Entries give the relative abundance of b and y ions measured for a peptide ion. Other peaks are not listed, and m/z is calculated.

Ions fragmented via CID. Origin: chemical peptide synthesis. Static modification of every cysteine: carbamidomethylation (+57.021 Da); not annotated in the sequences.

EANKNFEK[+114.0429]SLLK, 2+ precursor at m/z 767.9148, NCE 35
1405.780, 1 (y11) / 1388.717, 23 (b11) / 1275.633, 18 (b10) / 1220.700, 11 (y9) / 1162.549, 7 (b9) / 1092.605, 100 (y8)
1075.517, 19 (b8) / 978.562, 60 (y7) / 833.379, 23 (b7) / 831.493, 35 (y6) / 704.336, 22 (b6) / 703.394, 79 (y11^2)
702.451, 78 (y5) / 694.862, 26 (b11^2) / 667.875, 89 (y10^2) / 638.320, 8 (b10^2) / 610.854, 48 (y9^2) / 581.778, 5 (b9^2)
557.268, 12 (b5) / 546.806, 3 (y8^2) / 538.262, 9 (b8^2) / 489.785, 7 (y7^2) / 460.313, 27 (y4) / 443.225, 9 (b4)
417.193, 3 (b7^2) / 416.250, 2 (y6^2) / 373.281, 11 (y3) / 352.672, 2 (b6^2) / 315.130, 6 (b3) / 260.197, 12 (y2)

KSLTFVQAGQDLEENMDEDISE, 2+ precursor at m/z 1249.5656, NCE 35
1921.797, 11 (y17) / 1906.885, 13 (b17) / 1822.728, 28 (y16) / 1791.858, 24 (b16) / 1694.670, 27 (y15) / 1660.818, 22 (b15)
1623.633, 33 (y14) / 1566.611, 4 (y13) / 1546.775, 44 (b14) / 1438.553, 7 (y12) / 1417.732, 65 (b13) / 1323.526, 12 (y11)
1288.690, 54 (b12) / 1210.442, 18 (y10) / 1175.605, 57 (b11) / 1132.523, 65 (b20^2) / 1081.399, 18 (y9) / 1075.981, 100 (b19^2)
1060.579, 44 (b10) / 1018.467, 16 (b18^2) / 953.946, 12 (b17^2) / 952.356, 15 (y8) / 932.520, 16 (b9) / 896.433, 10 (b16^2)
875.499, 54 (b8) / 838.313, 6 (y7) / 830.912, 7 (b15^2) / 804.461, 42 (b7) / 773.891, 2 (b14^2) / 709.370, 2 (b13^2)
707.273, 5 (y6) / 676.403, 54 (b6) / 592.246, 3 (y5) / 588.306, 2 (b11^2) / 577.334, 15 (b5) / 463.203, 2 (y4)
430.266, 5 (b4)

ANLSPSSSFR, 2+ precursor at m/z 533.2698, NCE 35
880.452, 20 (y8) / 767.368, 57 (y7) / 680.336, 100 (y6) / 583.283, 2 (y5) / 497.751, 4 (y9^2) / 496.251, 1 (y4)
440.730, 3 (y8^2) / 409.219, 2 (y3) / 386.203, 41 (b4) / 340.672, 3 (y6^2) / 322.187, 2 (y2) / 299.171, 17 (b3)
186.087, 15 (b2)

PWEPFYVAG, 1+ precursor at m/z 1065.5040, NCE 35
990.472, 62 (b8) / 919.435, 100 (b7) / 820.366, 41 (b6) / 782.372, 6 (y7) / 657.303, 6 (b5) / 653.329, 41 (y6)
510.235, 2 (b4) / 413.182, 12 (b3)

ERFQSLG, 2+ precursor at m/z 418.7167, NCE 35
707.383, 1 (y6) / 648.310, 15 (b5) / 561.278, 15 (b4) / 551.282, 3 (y5) / 404.214, 3 (y4) / 381.201, 100 (b6^2)
324.659, 2 (b5^2) / 286.151, 2 (b2) / 276.155, 9 (y3) / 189.123, 7 (y2)

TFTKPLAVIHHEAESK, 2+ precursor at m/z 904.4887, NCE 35
1574.833, 5 (b14) / 1559.854, 1 (y14) / 1458.806, 2 (y13) / 1445.790, 5 (b13) / 1374.753, 7 (b12) / 1330.711, 100 (y12)
1245.710, 6 (b11) / 1233.659, 3 (y11) / 1120.575, 12 (y10) / 1108.651, 13 (b10) / 1049.537, 13 (y9) / 971.592, 10 (b9)
950.469, 19 (y8) / 858.508, 11 (b8) / 853.965, 4 (y15^2) / 837.385, 19 (y7) / 831.436, 17 (b15^2) / 787.920, 27 (b14^2)
780.431, 11 (y14^2) / 759.440, 10 (b7) / 729.907, 16 (y13^2) / 723.399, 7 (b13^2) / 700.326, 25 (y6) / 688.403, 34 (b6)
687.880, 3 (b12^2) / 665.859, 8 (y12^2) / 623.359, 2 (b11^2) / 617.333, 2 (y11^2) / 575.319, 2 (b5) / 563.267, 4 (y5)
478.266, 3 (b4) / 475.738, 3 (y8^2) / 434.225, 5 (y4) / 429.758, 4 (b8^2) / 350.171, 4 (b3)

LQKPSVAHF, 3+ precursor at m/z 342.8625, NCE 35
657.336, 27 (y6) / 560.283, 3 (y5) / 473.251, 9 (y4) / 457.248, 100 (y8^2) / 431.251, 58 (b8^2) / 393.219, 100 (y7^2)
374.182, 24 (y3) / 329.171, 15 (y6^2) / 327.203, 6 (b6^2) / 303.145, 6 (y2) / 242.150, 36 (b2) / 166.086, 36 (y1)

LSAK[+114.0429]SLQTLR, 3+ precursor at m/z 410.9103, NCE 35
717.425, 5 (y6) / 714.414, 9 (b6) / 630.393, 4 (y5) / 601.330, 10 (b5) / 559.320, 76 (y9^2) / 517.309, 91 (y4)
515.804, 100 (y8^2) / 514.298, 17 (b4) / 480.285, 10 (y7^2) / 472.264, 6 (b8^2) / 421.740, 26 (b7^2) / 389.251, 57 (y3)
359.216, 7 (y6^2) / 357.711, 45 (b6^2) / 315.700, 9 (y5^2) / 301.169, 6 (b5^2) / 288.203, 8 (y2) / 272.160, 8 (b3)
259.158, 2 (y4^2) / 257.653, 3 (b4^2)

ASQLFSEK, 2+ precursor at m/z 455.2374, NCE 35
838.430, 6 (y7) / 763.362, 7 (b7) / 751.398, 61 (y6) / 634.320, 9 (b6) / 623.340, 91 (y5) / 547.287, 33 (b5)
510.256, 100 (y4) / 419.719, 24 (y7^2) / 400.219, 52 (b4) / 376.203, 76 (y6^2) / 363.187, 63 (y3) / 287.135, 26 (b3)
276.155, 13 (y2) / 159.076, 15 (b2) / 147.113, 7 (y1)

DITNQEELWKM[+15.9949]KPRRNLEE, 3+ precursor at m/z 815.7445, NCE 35
1129.516, 2 (b9) / 1109.058, 100 (y17^2) / 1085.065, 2 (b17^2) / 1058.534, 54 (y16^2) / 1041.580, 5 (y8) / 1028.523, 4 (b16^2)
1001.512, 37 (y15^2) / 971.502, 4 (b15^2) / 943.437, 4 (b8) / 937.483, 59 (y14^2) / 913.485, 4 (y7) / 872.962, 45 (y13^2)
808.440, 7 (y12^2) / 766.874, 32 (b12^2) / 751.898, 27 (y11^2) / 702.827, 9 (b11^2) / 701.310, 11 (b6) / 660.331, 4 (y5)
658.859, 11 (y10^2) / 629.309, 4 (b10^2) / 594.811, 7 (y9^2) / 572.267, 5 (b5) / 521.294, 5 (y8^2) / 457.246, 5 (y7^2)
444.209, 2 (b4) / 330.166, 4 (b3)